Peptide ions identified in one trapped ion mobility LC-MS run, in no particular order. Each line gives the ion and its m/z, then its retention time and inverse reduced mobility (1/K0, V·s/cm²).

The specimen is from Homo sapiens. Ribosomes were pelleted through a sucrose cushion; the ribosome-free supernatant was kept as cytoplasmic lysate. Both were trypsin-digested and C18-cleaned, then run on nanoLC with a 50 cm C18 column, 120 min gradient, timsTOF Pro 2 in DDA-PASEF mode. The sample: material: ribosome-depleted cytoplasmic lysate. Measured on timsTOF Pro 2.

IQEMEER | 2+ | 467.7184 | 15.3 min | 0.796
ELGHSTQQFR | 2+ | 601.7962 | 17.6 min | 0.877
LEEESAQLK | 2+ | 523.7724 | 22.3 min | 0.845
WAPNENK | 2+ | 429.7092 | 15.3 min | 0.757
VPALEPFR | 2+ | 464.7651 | 60.9 min | 0.805
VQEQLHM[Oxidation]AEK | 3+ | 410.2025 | 10.9 min | 0.705
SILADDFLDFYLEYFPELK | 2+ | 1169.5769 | 106.0 min | 1.268
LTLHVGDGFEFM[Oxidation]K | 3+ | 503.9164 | 70.8 min | 0.781
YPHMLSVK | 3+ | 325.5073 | 36.6 min | 0.700
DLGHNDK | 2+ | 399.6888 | 4.0 min | 0.725
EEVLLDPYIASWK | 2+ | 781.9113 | 94.9 min | 1.039
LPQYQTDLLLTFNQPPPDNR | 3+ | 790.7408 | 95.7 min | 0.989
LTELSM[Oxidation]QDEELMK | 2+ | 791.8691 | 55.6 min | 1.040
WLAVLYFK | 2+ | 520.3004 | 94.8 min | 0.859
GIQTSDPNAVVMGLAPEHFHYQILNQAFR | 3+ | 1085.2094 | 95.3 min | 1.118
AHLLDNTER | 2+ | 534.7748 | 17.6 min | 0.866
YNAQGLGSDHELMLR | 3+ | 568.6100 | 54.5 min | 0.832
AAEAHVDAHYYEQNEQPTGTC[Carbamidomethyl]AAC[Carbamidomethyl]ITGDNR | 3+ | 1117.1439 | 44.9 min | 1.075
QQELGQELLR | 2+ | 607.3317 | 53.9 min | 0.910
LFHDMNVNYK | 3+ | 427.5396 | 43.5 min | 0.748
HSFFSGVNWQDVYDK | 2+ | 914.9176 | 77.9 min | 1.110
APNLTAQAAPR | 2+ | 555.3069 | 30.4 min | 0.901
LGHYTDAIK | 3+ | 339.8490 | 24.6 min | 0.713
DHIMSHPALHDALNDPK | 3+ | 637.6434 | 36.0 min | 0.909
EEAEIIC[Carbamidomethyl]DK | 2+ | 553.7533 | 30.0 min | 0.857
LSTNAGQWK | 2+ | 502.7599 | 28.5 min | 0.804
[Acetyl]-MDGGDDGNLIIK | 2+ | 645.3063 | 75.5 min | 0.973
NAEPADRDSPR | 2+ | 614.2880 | 9.0 min | 0.910
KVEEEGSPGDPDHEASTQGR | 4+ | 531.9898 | 12.9 min | 0.813
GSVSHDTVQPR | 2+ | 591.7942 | 10.4 min | 0.915
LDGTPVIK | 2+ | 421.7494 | 36.5 min | 0.762
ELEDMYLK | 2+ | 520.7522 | 54.3 min | 0.869
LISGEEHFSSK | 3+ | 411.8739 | 24.7 min | 0.734
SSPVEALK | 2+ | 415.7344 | 29.7 min | 0.782
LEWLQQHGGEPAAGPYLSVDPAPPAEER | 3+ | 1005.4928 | 81.8 min | 1.021
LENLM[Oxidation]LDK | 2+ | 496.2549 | 41.3 min | 0.818
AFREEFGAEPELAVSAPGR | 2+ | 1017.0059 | 66.9 min | 1.160
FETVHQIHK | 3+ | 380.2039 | 15.7 min | 0.679
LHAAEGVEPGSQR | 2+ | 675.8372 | 17.2 min | 0.933
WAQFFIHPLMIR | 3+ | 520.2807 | 95.9 min | 0.811
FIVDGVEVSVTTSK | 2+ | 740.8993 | 77.3 min | 1.002
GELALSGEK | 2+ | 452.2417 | 36.5 min | 0.788
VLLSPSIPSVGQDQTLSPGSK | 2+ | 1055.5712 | 81.3 min | 1.203
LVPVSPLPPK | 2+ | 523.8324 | 60.6 min | 0.842
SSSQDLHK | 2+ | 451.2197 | 6.2 min | 0.762
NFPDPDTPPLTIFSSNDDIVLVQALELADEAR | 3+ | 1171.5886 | 105.8 min | 1.167
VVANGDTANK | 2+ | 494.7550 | 9.0 min | 0.808